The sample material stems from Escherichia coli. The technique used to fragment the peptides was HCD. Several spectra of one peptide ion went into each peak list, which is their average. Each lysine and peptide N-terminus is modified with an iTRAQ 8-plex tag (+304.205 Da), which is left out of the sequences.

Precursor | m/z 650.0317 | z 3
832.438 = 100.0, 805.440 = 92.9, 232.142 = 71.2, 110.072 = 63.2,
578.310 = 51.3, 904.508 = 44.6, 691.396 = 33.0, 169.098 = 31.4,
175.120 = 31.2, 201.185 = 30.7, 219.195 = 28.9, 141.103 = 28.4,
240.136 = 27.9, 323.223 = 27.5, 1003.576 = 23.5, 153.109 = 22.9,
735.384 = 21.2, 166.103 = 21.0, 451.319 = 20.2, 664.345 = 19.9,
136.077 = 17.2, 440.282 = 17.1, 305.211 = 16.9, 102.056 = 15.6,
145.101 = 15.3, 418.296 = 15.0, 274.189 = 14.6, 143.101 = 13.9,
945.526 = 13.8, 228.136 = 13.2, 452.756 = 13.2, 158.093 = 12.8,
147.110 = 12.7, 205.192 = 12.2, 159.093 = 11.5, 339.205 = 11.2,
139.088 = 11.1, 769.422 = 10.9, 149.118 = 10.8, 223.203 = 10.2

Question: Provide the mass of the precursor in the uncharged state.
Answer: Result 1947.073 Da; calc: (m/z − 1.00728) × 3.

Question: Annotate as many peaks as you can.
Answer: 832.438 = y8; 805.440 = b5; 232.142 = y2; 578.310 = b3; 904.508 = b6; 691.396 = b4; 169.098 = internal PA; 175.120 = y1; 141.103 = internal PA-CO; 240.136 = internal PAA; 1003.576 = b7; 735.384 = y7; 664.345 = y6; 305.211 = cleaved tag; 102.056 = imm(E); 945.526 = y9; 228.136 = internal IN; 158.093 = y1-NH3; 339.205 = internal PAAV

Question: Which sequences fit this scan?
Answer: SGEINVVIPAAVFDGR (0.99)

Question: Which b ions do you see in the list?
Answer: b3, b4, b5, b6 and b7.

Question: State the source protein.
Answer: Uncharacterized protein YdeI (ydeI, P31130), residues 85 to 100.

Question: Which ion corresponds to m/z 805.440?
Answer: m/z 805.440, ion b5, the first 5 residues (SGEIN), charge 1+.

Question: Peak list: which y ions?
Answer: y1, y2, y6, y7, y8 and y9.